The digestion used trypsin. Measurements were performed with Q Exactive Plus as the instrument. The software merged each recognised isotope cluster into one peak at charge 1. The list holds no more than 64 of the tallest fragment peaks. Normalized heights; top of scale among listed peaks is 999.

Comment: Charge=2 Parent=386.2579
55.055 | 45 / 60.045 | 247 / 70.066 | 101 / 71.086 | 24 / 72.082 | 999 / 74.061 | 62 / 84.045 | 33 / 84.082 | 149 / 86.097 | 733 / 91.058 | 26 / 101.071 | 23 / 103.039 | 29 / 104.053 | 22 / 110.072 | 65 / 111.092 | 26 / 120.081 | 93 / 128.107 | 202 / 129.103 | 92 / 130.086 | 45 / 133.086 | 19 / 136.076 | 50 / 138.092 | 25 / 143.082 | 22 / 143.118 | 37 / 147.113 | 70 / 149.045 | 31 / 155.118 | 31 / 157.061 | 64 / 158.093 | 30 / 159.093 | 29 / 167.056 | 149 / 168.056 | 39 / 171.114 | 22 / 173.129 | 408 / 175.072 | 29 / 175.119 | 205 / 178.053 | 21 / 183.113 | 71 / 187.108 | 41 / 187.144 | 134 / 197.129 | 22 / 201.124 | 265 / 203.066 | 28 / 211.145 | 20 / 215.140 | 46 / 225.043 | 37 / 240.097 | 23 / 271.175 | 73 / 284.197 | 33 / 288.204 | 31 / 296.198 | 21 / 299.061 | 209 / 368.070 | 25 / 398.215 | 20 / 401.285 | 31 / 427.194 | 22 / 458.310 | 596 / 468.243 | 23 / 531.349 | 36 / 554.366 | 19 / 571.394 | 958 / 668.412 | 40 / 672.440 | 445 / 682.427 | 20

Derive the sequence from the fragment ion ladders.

From precursor m/z 386.2579 and charge 2+, the neutral mass comes to 770.501 Da.

The y ladder begins at 19.018 (water plus a proton) and is read from the C-terminus:
y1 175.119: +156.101 = R
y2 288.204: +113.085 = L/I
y3 401.285: +113.081 = L/I
y4 458.310: +57.025 = G
y5 571.394: +113.084 = L/I
y6 672.440: +101.046 = T
Gap between the last y ion and the whole peptide (MH+): 99.07 = V

Matched peptide: VTLGLLR. Calculated mass: 770.501 Da. Telling L from I takes more than these masses.

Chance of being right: 99%
Identified fragments:
imm(V)	72.082
y5+	571.394
imm(L/I)	86.097
y4+	458.310
y6+	672.440
a2+	173.129
b2+	201.124
y1+	175.119
internal-TL-CO	187.144
y2-NH3+	271.175
b2-H2O+	183.113
imm(T)	74.061
internal-TL	215.140
internal-LG-CO	143.118
internal-LGL	284.197
y3+	401.285
y2+	288.204
y1-NH3+	158.093
internal-LG	171.114
internal-TL-H2O	197.129
b3-H2O+	296.198
y5-NH3+	554.366